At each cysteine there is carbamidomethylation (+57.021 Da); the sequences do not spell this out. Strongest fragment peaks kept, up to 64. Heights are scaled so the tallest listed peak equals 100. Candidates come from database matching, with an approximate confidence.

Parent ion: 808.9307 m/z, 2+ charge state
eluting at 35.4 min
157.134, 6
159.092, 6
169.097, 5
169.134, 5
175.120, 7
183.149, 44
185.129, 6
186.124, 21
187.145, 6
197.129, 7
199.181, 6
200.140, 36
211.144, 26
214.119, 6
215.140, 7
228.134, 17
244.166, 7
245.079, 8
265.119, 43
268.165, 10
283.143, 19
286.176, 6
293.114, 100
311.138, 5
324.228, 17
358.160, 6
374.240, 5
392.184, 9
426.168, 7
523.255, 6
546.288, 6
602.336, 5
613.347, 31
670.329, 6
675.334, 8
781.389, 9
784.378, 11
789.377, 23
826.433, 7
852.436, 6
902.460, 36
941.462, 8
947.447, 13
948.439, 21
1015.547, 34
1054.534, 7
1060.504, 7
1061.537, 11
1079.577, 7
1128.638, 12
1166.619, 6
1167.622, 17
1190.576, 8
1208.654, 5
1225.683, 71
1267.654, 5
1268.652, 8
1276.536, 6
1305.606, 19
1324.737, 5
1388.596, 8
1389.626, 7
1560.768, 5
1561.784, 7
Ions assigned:
y3 374.240
y5 546.288
y6 675.334
y7 789.377
y8 902.460
y9 1015.547
y10 1128.638
y11 1225.683
y11++ 613.347
b2 293.114
b3 392.184
y11-NH3 1208.654
a2 265.119
internal-VP-CO 169.134
internal-PL-CO 183.149
internal-VP 197.129
internal-LN-CO 200.140
internal-PL 211.144
internal-LN 228.134
internal-PLL 324.228
Likeliest peptide: YEVPLLLNEGDNIK (prob. 0.99)
Chemical formula: C73H117N17O24; Precursor mass error: +0.7 ppm; Explained intensity: 59%; Bonds covered: 9 of 13; Stretches of unproven order: Y1-E2, G10-D11, N12-K14

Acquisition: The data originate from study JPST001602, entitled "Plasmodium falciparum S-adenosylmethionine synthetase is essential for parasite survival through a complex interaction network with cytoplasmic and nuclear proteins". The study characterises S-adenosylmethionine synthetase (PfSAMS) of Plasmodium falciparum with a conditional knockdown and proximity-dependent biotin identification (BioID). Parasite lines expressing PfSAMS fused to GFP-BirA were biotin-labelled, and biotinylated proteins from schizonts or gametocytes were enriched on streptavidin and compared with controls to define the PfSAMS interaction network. The sample: organism: Plasmodium falciparum; strain: NF54; extract: streptavidin pull-down of biotinylated proteins; method: nanoLC-MS/MS Orbitrap Exploris 480 DDA positive mode. Digestion: trypsin. Fragmentation = HCD.